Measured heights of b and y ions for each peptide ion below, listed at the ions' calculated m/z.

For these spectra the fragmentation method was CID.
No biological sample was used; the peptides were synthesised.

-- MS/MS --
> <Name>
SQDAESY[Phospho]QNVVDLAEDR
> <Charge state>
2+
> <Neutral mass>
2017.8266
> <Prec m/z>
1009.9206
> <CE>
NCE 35
mass         Abund        assignment
======================================
290.146      0.02         y2
331.125      0.03         b3
402.162      0.05         b4
419.188      0.16         y3
458.740      0.01         y8²⁺
490.226      0.36         y4
531.205      0.07         b5
579.791      0.01         y10²⁺
603.310      0.37         y5
618.237      0.03         b6
701.306      0.01         y11²⁺
718.337      1.00         y6
744.822      0.03         y12²⁺
809.343      0.07         y13²⁺
817.405      0.84         y7
844.862      0.14         y14²⁺
861.266      0.10         b7
902.375      0.08         y15²⁺
916.473      0.22         y8
966.405      0.11         y16²⁺
989.325      0.20         b8
1030.516     0.29         y9
1103.368     0.12         b9
1158.575     0.18         y10
1202.436     0.46         b10
1301.505     0.37         b11
1401.605     0.19         y11
1416.531     0.18         b12
1488.637     0.46         y12
1529.616     0.17         b13
1600.653     0.23         b14
1617.679     0.05         y13
1688.716     0.04         y14
1729.695     0.07         b15
1803.743     0.04         y15
1844.722     0.04         b16

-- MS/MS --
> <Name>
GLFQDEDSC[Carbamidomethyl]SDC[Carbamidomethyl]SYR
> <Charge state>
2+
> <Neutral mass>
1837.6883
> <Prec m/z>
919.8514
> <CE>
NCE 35
mass         Abund        assignment
======================================
338.182      0.16         y2
425.214      0.14         y3
474.171      0.08         y7²⁺
561.267      0.22         b5
575.200      0.16         y9²⁺
585.245      0.59         y4
639.722      0.11         y10²⁺
690.309      0.11         b6
697.235      0.14         y11²⁺
700.272      0.19         y5
761.264      0.30         y12²⁺
787.304      1.00         y6
805.336      0.41         b7
834.799      0.54         y13²⁺
891.341      0.49         y14²⁺
892.368      0.46         b8
947.335      0.51         y7
1034.367     0.89         y8
1052.399     0.24         b9
1139.431     0.11         b10
1149.394     0.73         y9
1254.458     0.16         b11
1278.436     0.35         y10
1393.463     0.68         y11
1414.489     0.08         b12
1501.521     0.11         b13
1521.522     0.05         y12
1664.584     0.05         b14

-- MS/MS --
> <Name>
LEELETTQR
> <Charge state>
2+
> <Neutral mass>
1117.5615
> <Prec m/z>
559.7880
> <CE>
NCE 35
mass         Abund        assignment
======================================
175.119      0.04         y1
243.134      0.45         b2
303.178      0.08         y2
372.177      0.29         b3
404.225      0.18         y3
438.725      0.06         y7²⁺
485.261      0.25         b4
503.246      0.07         y8²⁺
505.273      0.46         y4
614.303      0.20         b5
634.315      0.62         y5
715.351      0.08         b6
747.400      0.43         y6
816.399      0.03         b7
876.442      1.00         y7
944.457      0.05         b8
1005.485     0.04         y8

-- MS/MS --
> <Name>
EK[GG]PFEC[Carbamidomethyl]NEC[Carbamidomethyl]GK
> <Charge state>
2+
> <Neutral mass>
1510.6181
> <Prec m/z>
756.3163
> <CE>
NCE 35
mass         Abund        assignment
======================================
364.165      0.04         y3
372.188      0.20         b2
373.179      0.07         b5²⁺
493.208      0.02         y4
570.726      0.06         y9²⁺
607.250      0.05         y5
616.309      0.05         b4
683.264      0.04         b10²⁺
691.795      0.05         y10²⁺
745.352      0.02         b5
767.281      0.11         y6
896.324      0.09         y7
1043.392     0.02         y8
1140.445     1.00         y9
1148.468     0.01         b8
1365.520     0.04         b10

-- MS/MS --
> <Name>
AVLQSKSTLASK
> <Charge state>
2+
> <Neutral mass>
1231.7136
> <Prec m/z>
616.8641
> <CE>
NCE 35
mass         Abund        assignment
======================================
234.145      0.07         y2
284.197      0.05         b3
305.182      0.05         y3
412.255      0.04         b4
418.266      0.03         y4
475.269      0.06         y9²⁺
499.287      0.03         b5
500.295      0.01         b10²⁺
519.314      0.04         y5
531.811      1.00         y10²⁺
581.346      0.09         y11²⁺
606.346      0.18         y6
627.382      0.02         b6
714.414      0.03         b7
734.441      0.12         y7
821.473      0.41         y8
928.546      0.05         b9
949.531      0.16         y9
999.583      0.07         b10
1062.615     0.13         y10
1086.615     0.05         b11

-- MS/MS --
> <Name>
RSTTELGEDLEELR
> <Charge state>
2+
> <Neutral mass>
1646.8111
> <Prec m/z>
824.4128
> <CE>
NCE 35
mass         Abund        assignment
======================================
288.203      0.32         y2
417.246      0.14         y3
446.236      0.02         b4
495.230      0.01         b9²⁺
546.288      0.03         y4
575.278      0.18         b5
616.294      0.02         b11²⁺
659.372      0.99         y5
688.362      0.07         b6
745.384      0.03         b7
746.362      0.02         y13²⁺
774.399      0.17         y6
874.427      0.17         b8
903.442      0.02         y7
960.463      0.12         y8
989.453      1.00         b9
1073.547     0.23         y9
1102.537     0.08         b10
1202.590     0.03         y10
1231.580     0.21         b11
1303.638     0.03         y11
1360.623     0.48         b12
1404.685     0.04         y12
1473.707     0.11         b13
1491.717     0.09         y13